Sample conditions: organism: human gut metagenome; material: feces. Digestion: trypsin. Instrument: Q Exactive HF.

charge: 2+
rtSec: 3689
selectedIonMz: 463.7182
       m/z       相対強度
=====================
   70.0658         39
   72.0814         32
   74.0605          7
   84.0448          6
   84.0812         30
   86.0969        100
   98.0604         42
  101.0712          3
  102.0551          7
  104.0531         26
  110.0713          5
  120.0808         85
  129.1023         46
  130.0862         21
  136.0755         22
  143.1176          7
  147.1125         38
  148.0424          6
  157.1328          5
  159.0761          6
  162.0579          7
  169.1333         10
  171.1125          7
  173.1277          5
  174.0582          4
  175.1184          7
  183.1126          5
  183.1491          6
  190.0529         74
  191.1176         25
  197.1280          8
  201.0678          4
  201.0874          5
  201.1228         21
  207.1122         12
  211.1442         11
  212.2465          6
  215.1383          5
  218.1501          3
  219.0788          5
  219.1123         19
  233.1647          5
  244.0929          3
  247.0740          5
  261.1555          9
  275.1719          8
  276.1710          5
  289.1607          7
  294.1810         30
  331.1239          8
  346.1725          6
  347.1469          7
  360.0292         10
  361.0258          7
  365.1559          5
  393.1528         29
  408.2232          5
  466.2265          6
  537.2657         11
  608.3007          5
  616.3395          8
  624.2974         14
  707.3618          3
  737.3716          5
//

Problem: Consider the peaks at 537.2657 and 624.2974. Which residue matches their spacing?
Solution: The interval measures 87.0317 and matches serine (S), residue mass 87.0320.

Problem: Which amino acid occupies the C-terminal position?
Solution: Lysine, written K.

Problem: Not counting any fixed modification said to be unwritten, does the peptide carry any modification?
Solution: Yes, the following: acetylation on the N-terminus and oxidation on M1.

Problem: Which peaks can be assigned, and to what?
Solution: 147.11 = y1+, 294.18 = y2+, 466.23 = y4+, 537.27 = y5+, 624.30 = y6+, 190.05 = b1+, 129.10 = y1-H2O+, 130.09 = y1-NH3+, 276.17 = y2-H2O+, 162.06 = a1+, 159.08 = internal SA, 173.13 = internal IS-CO, 183.11 = internal IS-H2O, 201.12 = internal IS, 244.09 = internal AGD, 331.12 = internal SAGD, 84.08 = immonium K-NH3, 86.10 = immonium L/I, 104.05 = immonium M, 120.08 = immonium F

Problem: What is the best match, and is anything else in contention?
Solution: {"[Acetyl]-M[Oxidation]ISAGDFK": "99%"}

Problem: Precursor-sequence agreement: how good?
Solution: From the calculated m/z, 463.7180, an error of +0.4 ppm follows.

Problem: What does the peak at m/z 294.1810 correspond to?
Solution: That peak, m/z 294.1810, is y2+: the last 2 residues (FK), charge 1+.

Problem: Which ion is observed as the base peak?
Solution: At m/z 86.0969 the ion is immonium L/I, which denotes the immonium ion of leucine or isoleucine.

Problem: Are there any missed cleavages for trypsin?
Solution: It has none.